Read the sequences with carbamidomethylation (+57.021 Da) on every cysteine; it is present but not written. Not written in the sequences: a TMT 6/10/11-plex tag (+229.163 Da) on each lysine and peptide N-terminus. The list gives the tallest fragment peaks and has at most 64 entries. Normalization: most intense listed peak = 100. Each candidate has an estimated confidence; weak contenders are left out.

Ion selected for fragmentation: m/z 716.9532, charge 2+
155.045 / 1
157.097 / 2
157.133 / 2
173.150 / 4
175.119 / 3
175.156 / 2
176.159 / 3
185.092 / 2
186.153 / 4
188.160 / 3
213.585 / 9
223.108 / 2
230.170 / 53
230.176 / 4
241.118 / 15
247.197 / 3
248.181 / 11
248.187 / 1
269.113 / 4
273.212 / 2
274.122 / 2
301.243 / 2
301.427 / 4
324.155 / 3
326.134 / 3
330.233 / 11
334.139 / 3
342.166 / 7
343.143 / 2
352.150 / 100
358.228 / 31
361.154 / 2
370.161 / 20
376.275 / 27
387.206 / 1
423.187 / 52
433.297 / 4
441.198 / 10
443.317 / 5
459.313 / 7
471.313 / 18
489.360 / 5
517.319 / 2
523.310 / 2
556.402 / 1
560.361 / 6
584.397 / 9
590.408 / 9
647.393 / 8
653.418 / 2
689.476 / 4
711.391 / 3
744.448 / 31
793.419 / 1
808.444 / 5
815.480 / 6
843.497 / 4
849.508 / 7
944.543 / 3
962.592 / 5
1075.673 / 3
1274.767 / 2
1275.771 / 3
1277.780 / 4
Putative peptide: QIICVTLK - 0.99
Elemental formula: C59[13C]8H119N13[15N]2O16S
Calculated mass: 1431.8889 Da
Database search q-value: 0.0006
Residues the ladder does not order: none
Explained peaks:
- y1+, 376.275
- y2+, 489.360
- y3+, 590.408
- y4+, 689.476
- y5+, 849.508
- y6+, 962.592
- y7+, 1075.673
- b1+, 358.228
- b2+, 471.313
- b3+, 584.397
- b5+, 843.497
- b6+, 944.543
- a1+, 330.233
- a2+, 443.317
- a3+, 556.402
- int CVT-H2O, 343.143
- int CVT, 361.154
- int IIC, 387.206
- tag ion, 230.170

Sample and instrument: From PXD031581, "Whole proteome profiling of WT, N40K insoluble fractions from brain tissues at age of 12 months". The analysed material came from Mus musculus. Proteolytic enzyme: trypsin. The instrument was Q Exactive HF, and the fragmentation method was HCD.